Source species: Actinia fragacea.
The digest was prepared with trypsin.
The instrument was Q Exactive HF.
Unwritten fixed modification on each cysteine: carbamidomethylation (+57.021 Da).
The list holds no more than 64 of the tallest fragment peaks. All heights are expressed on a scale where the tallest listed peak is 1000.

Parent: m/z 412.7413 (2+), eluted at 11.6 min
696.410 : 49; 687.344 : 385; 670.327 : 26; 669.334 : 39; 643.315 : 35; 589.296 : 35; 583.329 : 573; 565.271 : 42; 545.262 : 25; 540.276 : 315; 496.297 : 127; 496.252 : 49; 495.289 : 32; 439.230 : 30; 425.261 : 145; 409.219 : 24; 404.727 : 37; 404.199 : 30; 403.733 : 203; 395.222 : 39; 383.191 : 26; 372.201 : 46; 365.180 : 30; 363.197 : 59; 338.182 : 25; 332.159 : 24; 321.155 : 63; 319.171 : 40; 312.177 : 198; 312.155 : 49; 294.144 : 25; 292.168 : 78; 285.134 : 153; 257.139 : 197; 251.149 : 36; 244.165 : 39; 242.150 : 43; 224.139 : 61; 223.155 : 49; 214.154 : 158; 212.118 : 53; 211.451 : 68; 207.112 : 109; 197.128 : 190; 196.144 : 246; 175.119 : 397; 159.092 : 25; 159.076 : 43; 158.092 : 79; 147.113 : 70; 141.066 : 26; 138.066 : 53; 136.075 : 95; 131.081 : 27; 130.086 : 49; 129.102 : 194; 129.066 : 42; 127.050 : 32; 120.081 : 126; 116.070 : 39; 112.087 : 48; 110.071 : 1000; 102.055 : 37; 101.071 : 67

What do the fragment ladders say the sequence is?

The precursor is at m/z 412.7413, its charge is 2+, and its neutral mass is 823.468 Da.

Take water plus a proton (19.018) as the start and read the y series from the C-terminus:
y1 175.119: +156.101 = R
y2 312.177: +137.058 = H
y3 425.261: +113.084 = L/I
y4 496.297: +71.036 = A
y5 583.329: +87.032 = S
y6 696.410: +113.081 = L/I
MH+ minus the last y ion: 128.07 = Q

Result: QLSAIHR, 823.466 Da (calculated). The masses do not tell L from I, so that choice is not read from the ladders.

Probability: 99%
Annotation:
110.071: immonium H
583.329: y5
175.119: y1
403.733: precursor-H2O²⁺
312.177: y2
214.154: a2
425.261: y3
496.297: y4
158.092: y1-NH3
292.168: y5²⁺
101.071: a1
224.139: b2-H2O
312.155: b3-NH3
223.155: internal-IH-CO
696.410: y6
112.087: immonium R-NH3
242.150: b2
159.076: internal-SA
251.149: internal-IH
495.289: b5-H2O
131.081: internal-SA-CO
141.066: internal-SA-H2O
383.191: b4-NH3
409.219: internal-SAIH